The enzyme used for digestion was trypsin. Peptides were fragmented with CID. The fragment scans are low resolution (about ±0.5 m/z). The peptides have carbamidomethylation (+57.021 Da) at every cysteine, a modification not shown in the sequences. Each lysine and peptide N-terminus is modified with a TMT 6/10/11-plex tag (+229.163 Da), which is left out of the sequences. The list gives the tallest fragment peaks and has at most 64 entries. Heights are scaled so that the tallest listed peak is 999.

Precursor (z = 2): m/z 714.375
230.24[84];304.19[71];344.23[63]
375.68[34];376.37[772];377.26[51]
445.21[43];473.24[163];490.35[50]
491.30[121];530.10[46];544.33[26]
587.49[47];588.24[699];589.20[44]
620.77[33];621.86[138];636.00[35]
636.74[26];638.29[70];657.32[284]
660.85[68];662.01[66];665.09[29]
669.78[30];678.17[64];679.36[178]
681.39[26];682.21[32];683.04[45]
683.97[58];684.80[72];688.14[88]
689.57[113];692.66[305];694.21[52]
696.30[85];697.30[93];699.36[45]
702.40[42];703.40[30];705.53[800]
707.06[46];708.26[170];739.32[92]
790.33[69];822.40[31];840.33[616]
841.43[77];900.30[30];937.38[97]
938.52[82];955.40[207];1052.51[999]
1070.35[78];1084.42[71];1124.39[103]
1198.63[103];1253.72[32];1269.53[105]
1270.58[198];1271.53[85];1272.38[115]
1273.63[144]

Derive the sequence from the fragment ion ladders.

The precursor ion at m/z 714.375 carries charge 2+, so its neutral mass is 1426.735 Da.

We read the y series from the C-terminus, starting from water plus a proton (19.018):
y1 376.37: +357.35 = K(+229.16)
y2 491.30: +114.93 = D
y3 638.29: +146.99 = F
y4 739.32: +101.03 = T
y5 840.33: +101.01 = T
y6 955.40: +115.07 = D
y7 1084.42: +129.02 = E
What is left from the last y ion to MH+: 343.32 = N with the terminal +229.16

Beginning at a proton (1.007), read the b ions from the N-terminus:
b1 344.23: +343.22 = N with the terminal +229.16
b2 473.24: +129.01 = E
b3 588.24: +115.00 = D
b5 790.33: +202.09 = a gap that could be A + M, or D + S, or T + T
b6 937.38: +147.05 = F
b7 1052.51: +115.13 = D
(MH+ - H2O) less the final b ion: 357.22 = K(+229.16)

Answer: the peptide is NEDTTFDK, with calculated mass 1426.735 Da.

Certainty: confident
What each peak is:
mz,ion
376.37,y1
491.30,y2
638.29,y3
739.32,y4
840.33,y5
955.40,y6
1084.42,y7
344.23,b1
473.24,b2
588.24,b3
790.33,b5
937.38,b6
1052.51,b7
822.40,y5-H2O
445.21,a2
705.53,precursor-H2O++
377.26,y1 isotope
589.20,b3 isotope
841.43,y5 isotope